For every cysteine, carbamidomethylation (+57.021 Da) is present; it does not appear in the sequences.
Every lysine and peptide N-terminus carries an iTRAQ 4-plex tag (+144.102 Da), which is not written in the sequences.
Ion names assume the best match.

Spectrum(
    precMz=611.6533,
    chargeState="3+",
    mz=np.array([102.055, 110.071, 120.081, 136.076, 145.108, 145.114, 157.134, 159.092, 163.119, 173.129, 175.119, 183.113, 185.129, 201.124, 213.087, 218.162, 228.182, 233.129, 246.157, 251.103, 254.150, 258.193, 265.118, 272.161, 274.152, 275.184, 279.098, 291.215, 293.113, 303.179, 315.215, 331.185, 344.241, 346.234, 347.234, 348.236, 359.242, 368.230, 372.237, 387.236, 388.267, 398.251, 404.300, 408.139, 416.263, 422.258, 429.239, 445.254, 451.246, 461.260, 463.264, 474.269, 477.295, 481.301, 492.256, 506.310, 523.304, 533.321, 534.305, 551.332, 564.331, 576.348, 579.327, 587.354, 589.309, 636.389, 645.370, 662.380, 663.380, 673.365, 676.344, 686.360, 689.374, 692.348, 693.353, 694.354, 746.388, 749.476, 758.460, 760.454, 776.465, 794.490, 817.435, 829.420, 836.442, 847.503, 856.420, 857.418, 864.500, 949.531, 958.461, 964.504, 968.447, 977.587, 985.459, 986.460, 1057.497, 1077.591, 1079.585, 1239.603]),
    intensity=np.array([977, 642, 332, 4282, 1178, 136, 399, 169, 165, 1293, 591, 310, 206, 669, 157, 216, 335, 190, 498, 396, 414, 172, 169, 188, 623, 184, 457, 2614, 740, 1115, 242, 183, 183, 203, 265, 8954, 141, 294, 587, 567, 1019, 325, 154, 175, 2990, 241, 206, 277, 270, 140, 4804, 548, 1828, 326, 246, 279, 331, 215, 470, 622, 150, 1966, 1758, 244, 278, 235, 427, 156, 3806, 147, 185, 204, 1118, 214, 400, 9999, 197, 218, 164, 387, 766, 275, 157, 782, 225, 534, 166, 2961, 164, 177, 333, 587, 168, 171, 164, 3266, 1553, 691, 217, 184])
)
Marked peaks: y1 291.215, y2 348.236, y3 463.264, y4 576.348, y5 663.380, y6 776.465, y7 847.503, b2 303.179, b3 416.263, b4 579.327, b5 694.354, b6 857.418, b7 986.460, b8 1057.497, y3-H2O 445.254, y5-H2O 645.370, y6-H2O 758.460, b3-H2O 398.251, b5-H2O 676.344, b7-H2O 968.447, b10-H2O 1239.603, a2 275.184, a3 388.267, a4 551.332, a6 829.420, a7 958.461, int AL-CO 157.134, int LS-CO 173.129, int LS-H2O 183.113, int AL 185.129, int LS 201.124, int YD-CO 251.103, int ALS-H2O 254.150, int YE-CO 265.118, int ALS 272.161, int YD 279.098, int YE 293.113, int DYE 408.139, imm(E) 102.055, imm(Y) 136.076, whole tag 145.108
Candidate sequences: {"GTIYDYEALSLN(+0.98)GK": "very strong"}
Molecular formula: C77[13C]6H129N17[15N]2O27
Theoretical neutral mass: 1831.9447 Da
Error: -3.6 ppm
Intensity explained: 77%
Bond coverage: 12 of 13
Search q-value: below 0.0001
Organism: Mus musculus
Measured neutral mass: 1831.938 Da
Stretches of unproven order: G1-T2

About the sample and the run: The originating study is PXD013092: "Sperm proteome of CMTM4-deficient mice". The sample comes from Mus musculus. Sample conditions: material: sperm; itraq mix: Cmtm4 knockout and wild type. Digestion was done with trypsin. The experiment used Q Exactive as its mass spectrometer.